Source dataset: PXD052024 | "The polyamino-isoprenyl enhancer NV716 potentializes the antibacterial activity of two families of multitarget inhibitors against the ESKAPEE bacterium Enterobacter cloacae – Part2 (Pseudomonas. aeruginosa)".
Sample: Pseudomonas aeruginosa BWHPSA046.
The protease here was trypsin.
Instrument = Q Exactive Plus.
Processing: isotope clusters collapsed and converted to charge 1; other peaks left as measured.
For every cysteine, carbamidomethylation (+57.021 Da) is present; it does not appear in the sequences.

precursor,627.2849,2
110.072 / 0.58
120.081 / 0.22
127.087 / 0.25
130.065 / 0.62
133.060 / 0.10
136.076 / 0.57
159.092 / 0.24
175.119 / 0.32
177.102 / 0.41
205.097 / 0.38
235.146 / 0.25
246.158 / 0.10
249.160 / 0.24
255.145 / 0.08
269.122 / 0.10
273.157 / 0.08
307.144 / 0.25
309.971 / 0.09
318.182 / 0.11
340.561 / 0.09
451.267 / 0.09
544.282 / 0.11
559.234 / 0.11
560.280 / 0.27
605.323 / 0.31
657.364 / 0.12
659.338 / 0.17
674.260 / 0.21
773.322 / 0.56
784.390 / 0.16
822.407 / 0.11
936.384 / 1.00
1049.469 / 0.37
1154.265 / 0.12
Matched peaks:
* 307.144 = y2 +CK
* 559.234 = y4 +DH
* 674.260 = y5 +D
* 773.322 = y6 +V
* 936.384 = y7 +Y
* 1049.469 = y8 +I
* 205.097 = b2 +GF
* 318.182 = b3 +I
* 177.102 = a2
* 110.072 = Imm-H
* 120.081 = Imm-F
* 136.076 = Imm-Y
First choice: GFIYVDDHCK (0.99)
Modifications: only the fixed ones | Formula: C56H80N14O17S | Share of listed intensity explained: 54% | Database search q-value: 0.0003 | Source protein: Dihydrolipoyl dehydrogenase (lpdG, Q9I3D1) | Measured neutral mass: 1252.555 Da | Residues the ladder does not order: G1-F2, D7-H8, C9-K10